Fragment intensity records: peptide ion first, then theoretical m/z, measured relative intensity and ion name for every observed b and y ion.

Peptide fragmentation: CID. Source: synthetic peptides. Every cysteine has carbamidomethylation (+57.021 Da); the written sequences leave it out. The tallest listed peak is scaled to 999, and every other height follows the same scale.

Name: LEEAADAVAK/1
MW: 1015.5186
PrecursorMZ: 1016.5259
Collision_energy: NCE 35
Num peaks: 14
317.218 70 y_3
372.177 150 b_3
388.255 390 y_4
443.214 100 b_4
503.282 250 y_5
514.251 210 b_5
574.320 130 y_6
629.278 190 b_6
645.357 330 y_7
700.315 799 b_7
774.399 559 y_8
799.383 999 b_8
870.420 370 b_9
903.442 50 y_9

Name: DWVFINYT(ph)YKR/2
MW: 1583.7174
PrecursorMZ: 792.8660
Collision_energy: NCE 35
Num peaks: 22
302.114 390 b_2
303.214 70 y_2
401.182 280 b_3
405.681 20 y_5²⁺
466.277 180 y_3
519.244 90 y_7²⁺
548.250 190 b_4
592.779 150 y_8²⁺
642.313 330 y_9²⁺
647.291 60 y_4
661.334 290 b_5
705.810 140 b_10²⁺
735.352 739 y_10²⁺
775.377 999 b_6
810.355 80 y_5
924.398 360 y_6
938.441 80 b_7
1037.482 320 y_7
1119.455 30 b_8
1184.550 340 y_8
1283.618 40 y_9
1410.613 50 b_10

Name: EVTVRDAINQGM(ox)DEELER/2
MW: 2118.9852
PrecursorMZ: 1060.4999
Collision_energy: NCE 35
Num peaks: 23
417.246 147 y_3
546.288 176 y_4
585.336 88 b_5
675.331 999 y_5
700.362 588 b_6
771.400 29 b_7
790.358 59 y_6
884.484 88 b_8
895.921 29 y_15²⁺
946.444 59 y_16²⁺
994.415 59 y_8
995.979 382 y_17²⁺
998.527 176 b_9
1126.585 59 b_10
1183.607 29 b_11
1236.516 59 y_10
1349.600 29 y_11
1420.637 323 y_12
1445.669 353 b_13
1535.664 59 y_13
1574.712 59 b_14
1703.754 59 b_15
1945.881 59 b_17

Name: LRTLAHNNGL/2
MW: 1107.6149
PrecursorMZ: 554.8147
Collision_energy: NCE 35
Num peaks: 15
270.192 40 b_2
303.166 40 y_3
346.714 60 b_6²⁺
371.240 30 b_3
403.735 310 b_7²⁺
417.209 80 y_4
460.757 639 b_8²⁺
484.324 170 b_4
489.267 999 b_9²⁺
498.273 420 y_9²⁺
625.305 80 y_6
692.420 420 b_6
738.389 20 y_7
806.463 130 b_7
839.437 70 y_8

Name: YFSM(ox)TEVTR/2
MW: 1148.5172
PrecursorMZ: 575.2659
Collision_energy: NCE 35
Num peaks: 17
175.119 20 y_1
276.167 50 y_2
311.139 210 b_2
375.235 50 y_3
398.171 40 b_3
420.200 90 y_7²⁺
493.734 90 y_8²⁺
504.278 60 y_4
545.206 30 b_4
605.325 100 y_5
646.254 10 b_5
752.361 60 y_6
775.297 50 b_6
839.393 999 y_7
874.365 40 b_7
975.413 20 b_8
986.461 40 y_8

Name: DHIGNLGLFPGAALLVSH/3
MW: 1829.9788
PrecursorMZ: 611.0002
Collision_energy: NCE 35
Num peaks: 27
243.109 70 y_2
342.177 70 y_3
410.719 50 b_8²⁺
432.751 999 y_9²⁺
455.261 80 y_4
484.253 220 b_9²⁺
506.285 310 y_10²⁺
532.780 40 b_10²⁺
561.291 30 b_11²⁺
562.827 10 y_11²⁺
568.345 80 y_5
591.338 20 y_12²⁺
596.809 50 b_12²⁺
632.328 120 b_13²⁺
639.382 70 y_6
650.326 10 b_6
688.870 90 b_14²⁺
707.347 50 b_7
710.420 40 y_7
745.412 200 b_15²⁺
767.441 70 y_8
794.946 90 b_16²⁺
820.431 310 b_8
838.462 60 b_17²⁺
864.494 559 y_9
967.500 360 b_9
1011.562 30 y_10

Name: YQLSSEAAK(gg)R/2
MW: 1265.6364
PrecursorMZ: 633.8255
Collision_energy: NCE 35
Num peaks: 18
292.129 559 b_2
388.206 50 y_6²⁺
405.213 200 b_3
417.257 210 y_2
431.723 20 y_7²⁺
488.294 300 y_3
492.245 70 b_4
552.294 70 y_9²⁺
559.331 330 y_4
579.277 60 b_5
688.374 190 y_5
708.320 60 b_6
775.406 300 y_6
779.357 60 b_7
850.394 50 b_8
862.438 669 y_7
975.522 999 y_8
1092.532 100 b_9

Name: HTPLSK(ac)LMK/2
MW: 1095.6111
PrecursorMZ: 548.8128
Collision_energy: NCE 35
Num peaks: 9
239.114 320 b_2
278.153 10 y_2
480.283 50 y_8²⁺
648.375 20 y_5
706.388 10 b_6
819.472 20 b_7
858.512 999 y_7
950.513 30 b_8
959.559 90 y_8

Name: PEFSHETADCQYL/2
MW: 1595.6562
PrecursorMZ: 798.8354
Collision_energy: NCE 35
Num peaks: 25
295.165 60 y_2
374.171 30 b_3
423.224 30 y_3
461.203 10 b_4
507.712 50 b_9²⁺
583.254 120 y_4
587.727 50 b_10²⁺
598.262 60 b_5
651.756 759 b_11²⁺
685.788 30 y_11²⁺
698.281 40 y_5
727.305 190 b_6
733.288 999 b_12²⁺
750.309 10 y_12²⁺
769.319 50 y_6
828.352 140 b_7
870.366 80 y_7
899.389 200 b_8
999.409 40 y_8
1014.416 340 b_9
1136.468 20 y_9
1174.447 110 b_10
1223.500 30 y_10
1302.505 200 b_11
1370.568 30 y_11